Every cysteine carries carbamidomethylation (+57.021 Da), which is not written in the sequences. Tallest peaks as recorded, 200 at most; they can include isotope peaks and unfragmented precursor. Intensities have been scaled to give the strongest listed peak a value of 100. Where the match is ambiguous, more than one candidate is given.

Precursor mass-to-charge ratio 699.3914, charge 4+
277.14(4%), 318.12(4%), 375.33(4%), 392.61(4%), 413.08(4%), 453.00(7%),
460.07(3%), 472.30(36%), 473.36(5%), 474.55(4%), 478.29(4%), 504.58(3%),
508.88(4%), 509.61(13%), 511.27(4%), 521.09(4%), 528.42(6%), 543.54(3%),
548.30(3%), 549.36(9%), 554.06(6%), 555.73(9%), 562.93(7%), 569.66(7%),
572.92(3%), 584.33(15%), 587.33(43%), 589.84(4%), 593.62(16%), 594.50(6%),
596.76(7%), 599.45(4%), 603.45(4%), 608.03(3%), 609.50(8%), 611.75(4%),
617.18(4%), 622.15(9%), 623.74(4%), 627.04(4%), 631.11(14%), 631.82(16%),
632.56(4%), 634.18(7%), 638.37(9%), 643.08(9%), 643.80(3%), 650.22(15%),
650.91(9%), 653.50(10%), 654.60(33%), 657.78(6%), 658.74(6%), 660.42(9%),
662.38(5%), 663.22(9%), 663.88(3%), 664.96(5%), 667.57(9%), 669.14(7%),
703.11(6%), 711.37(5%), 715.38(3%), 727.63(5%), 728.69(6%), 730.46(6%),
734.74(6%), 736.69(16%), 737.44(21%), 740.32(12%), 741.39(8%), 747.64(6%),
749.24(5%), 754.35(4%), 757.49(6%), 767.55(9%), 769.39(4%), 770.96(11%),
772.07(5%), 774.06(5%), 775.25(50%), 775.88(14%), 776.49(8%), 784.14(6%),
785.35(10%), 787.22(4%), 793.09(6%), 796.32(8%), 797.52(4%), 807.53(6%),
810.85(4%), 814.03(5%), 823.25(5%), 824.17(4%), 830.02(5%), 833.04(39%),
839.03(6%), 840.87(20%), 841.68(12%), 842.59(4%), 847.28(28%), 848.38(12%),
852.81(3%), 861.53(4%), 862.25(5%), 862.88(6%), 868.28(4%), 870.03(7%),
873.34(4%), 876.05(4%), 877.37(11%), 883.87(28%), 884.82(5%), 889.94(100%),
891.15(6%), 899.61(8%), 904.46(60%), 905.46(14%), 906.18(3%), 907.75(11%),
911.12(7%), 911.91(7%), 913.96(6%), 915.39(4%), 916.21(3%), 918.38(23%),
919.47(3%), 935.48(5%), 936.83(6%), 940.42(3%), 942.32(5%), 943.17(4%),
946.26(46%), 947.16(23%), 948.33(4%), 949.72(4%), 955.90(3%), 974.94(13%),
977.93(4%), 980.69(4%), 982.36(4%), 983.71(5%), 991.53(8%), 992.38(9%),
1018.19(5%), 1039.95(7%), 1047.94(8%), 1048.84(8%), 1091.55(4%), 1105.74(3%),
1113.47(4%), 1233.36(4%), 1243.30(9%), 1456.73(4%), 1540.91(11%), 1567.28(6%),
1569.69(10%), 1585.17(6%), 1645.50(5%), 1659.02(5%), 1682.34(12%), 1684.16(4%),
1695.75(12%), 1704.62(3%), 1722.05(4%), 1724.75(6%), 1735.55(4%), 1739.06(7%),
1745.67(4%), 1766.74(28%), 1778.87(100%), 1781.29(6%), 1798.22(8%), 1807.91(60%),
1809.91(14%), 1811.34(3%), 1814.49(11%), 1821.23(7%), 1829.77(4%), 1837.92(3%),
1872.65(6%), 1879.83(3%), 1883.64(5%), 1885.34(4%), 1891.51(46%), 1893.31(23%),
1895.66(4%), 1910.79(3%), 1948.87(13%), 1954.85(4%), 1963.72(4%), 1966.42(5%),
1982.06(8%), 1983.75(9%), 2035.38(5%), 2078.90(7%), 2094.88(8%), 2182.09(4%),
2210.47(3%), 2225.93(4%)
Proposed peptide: LPFPIIDDKGRDLAILLGM[+15.9949]LDPVEK
Conf.: 0.99
Runners-up: none close
Formula: C128H212N30O37S
Intensity explained: 28%
Protein match: Peroxiredoxin-6 (Prdx6, O08709)
Position in protein: 98-122
Organism: Mus musculus
Peak labels: 889.94: b16++, 904.46: y8, 775.25: b21+++, 946.26: b17++, 587.33: y5, 833.04: b15++, 472.30: y4, 883.87: b24+++, 840.87: b23+++ or y15-H2O++, 593.62: b16+++, 650.22: b18+++, 905.46: y8 M+1, 631.11: b17+++, 974.94: b18++, 653.50: a6, 555.73: b15+++, 767.55: b14-H2O++, 1047.94: b19++, 473.36: y4 M+1, 375.33: y3

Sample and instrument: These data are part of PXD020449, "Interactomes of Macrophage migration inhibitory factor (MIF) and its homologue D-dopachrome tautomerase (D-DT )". Source species: Mus musculus. The sample: strain: NIH 3T3; material: fibroblast cell lysate; extract: streptavidin pull-down of biotinylated proteins, SDS-PAGE gel slices. Protein cleavage by trypsin. Expect fragment mass errors of up to 0.5 m/z.